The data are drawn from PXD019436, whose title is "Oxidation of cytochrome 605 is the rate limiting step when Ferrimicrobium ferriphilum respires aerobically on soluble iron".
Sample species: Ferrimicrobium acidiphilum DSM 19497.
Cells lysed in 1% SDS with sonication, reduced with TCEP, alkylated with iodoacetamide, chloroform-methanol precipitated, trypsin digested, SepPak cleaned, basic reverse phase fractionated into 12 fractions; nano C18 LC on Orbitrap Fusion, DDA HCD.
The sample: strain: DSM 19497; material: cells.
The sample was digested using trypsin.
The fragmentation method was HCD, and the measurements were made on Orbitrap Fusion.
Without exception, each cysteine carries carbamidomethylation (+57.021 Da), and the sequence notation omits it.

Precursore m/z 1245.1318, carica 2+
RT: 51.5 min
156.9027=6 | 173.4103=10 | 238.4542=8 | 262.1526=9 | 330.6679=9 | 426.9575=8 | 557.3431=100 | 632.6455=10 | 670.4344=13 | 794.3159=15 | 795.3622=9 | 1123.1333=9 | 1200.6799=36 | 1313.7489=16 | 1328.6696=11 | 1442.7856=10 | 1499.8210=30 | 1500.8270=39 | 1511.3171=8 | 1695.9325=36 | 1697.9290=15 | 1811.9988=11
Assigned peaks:
* 262.1526 = y(2)
* 557.3431 = y(5)
* 670.4344 = y(6)
* 794.3159 = b(7)
* 1200.6799 = y(11)
* 1313.7489 = y(12)
* 1442.7856 = y(13)
* 1499.8210 = y(14)
* 1500.8270 = y(14) M+1
* 1695.9325 = y(16)
Candidate: FLSDESDPVGEIGSSWLIPVVSR
Match confidence: probable
Calculated monoisotopic mass: 2488.2486 Da
Cleavages seen: 8 of 22
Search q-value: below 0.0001
Protein's organism: Ferrimicrobium acidiphilum
Neutral mass: 2488.249 Da